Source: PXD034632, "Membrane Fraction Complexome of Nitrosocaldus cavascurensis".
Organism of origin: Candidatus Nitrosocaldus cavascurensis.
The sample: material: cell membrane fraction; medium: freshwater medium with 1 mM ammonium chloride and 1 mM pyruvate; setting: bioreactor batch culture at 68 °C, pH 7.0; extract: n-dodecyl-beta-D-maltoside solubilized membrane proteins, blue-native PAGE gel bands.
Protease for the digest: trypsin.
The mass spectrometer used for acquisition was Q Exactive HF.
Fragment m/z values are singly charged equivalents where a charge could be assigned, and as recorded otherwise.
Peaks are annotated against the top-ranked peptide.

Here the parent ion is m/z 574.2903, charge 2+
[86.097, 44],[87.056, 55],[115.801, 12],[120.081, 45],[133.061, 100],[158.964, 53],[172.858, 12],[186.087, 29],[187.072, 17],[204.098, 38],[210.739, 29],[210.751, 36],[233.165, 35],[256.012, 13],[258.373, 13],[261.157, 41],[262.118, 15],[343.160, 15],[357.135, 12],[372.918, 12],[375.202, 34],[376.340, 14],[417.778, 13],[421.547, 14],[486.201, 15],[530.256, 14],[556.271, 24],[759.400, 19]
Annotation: 86.097 immonium L/I; 87.056 immonium N; 120.081 immonium F; 133.061 y1; 186.087 y2-H2O; 187.072 y2-NH3; 204.098 y2; 233.165 a2; 261.157 b2; 262.118 internal-FN; 343.160 internal-GDVA; 375.202 b3; 759.400 b7
Sequence: LFNIGDVANAN
P(correct): 99%
Formula: C50H78N14O17 | Precursor error: -0.8 ppm | Share of listed intensity explained: 63% | Bond coverage: 5 of 10